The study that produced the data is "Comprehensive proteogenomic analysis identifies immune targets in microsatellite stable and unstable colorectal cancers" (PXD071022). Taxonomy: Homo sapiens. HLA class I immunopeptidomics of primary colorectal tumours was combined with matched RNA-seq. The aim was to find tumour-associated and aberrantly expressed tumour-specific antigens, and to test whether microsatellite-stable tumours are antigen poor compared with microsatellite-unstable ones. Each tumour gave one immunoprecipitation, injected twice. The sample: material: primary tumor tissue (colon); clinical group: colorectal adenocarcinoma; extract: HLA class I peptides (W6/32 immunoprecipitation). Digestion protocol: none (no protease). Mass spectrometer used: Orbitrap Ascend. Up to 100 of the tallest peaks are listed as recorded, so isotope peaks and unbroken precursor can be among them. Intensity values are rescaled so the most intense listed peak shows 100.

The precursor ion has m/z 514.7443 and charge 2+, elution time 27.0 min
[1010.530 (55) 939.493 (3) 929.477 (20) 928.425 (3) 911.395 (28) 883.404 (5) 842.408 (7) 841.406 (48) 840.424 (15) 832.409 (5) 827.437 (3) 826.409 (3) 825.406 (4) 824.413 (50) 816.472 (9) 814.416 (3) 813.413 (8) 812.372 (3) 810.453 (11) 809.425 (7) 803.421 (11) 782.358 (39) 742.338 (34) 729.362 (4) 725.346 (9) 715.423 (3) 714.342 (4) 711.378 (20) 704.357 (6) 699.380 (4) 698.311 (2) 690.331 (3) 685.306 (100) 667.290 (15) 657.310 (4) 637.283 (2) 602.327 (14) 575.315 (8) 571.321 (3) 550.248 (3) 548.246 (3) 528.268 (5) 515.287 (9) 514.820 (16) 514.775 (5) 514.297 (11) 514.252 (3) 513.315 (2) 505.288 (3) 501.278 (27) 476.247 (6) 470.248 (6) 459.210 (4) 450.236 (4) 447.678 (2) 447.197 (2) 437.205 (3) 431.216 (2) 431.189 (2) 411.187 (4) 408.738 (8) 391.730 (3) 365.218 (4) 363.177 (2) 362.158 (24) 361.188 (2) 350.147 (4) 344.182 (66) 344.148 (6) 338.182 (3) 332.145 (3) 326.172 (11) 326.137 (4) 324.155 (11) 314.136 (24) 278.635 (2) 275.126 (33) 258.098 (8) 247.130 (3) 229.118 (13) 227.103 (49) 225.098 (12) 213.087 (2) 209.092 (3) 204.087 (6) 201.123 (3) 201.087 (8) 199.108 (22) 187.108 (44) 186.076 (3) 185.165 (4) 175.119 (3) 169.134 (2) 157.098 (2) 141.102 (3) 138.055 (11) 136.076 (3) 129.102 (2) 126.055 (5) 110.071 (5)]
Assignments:
685.306 b6
344.182 y3
782.358 b7
275.126 b2
911.395 b8
362.158 b3
667.290 b6-H2O
229.118 y2-H2O
324.155 int. PPE
326.172 y3-H2O
344.148 b3-H2O
883.404 a8
110.071 immonium H
411.187 int. SPPE
459.210 b4
657.310 a6
437.205 y8-H2O++
550.248 int. PPEPE
247.130 y2
278.635 b5++
447.197 b8-H2O++
431.216 a4
Putative IDs: {"HHSPPEPEV": "99%"}
Chemical formula: C45H65N13O15
Cleavages seen: 7 of 8
Taxon: Homo sapiens
Neutral mass: 1027.474 Da
Order not shown by the fragments: none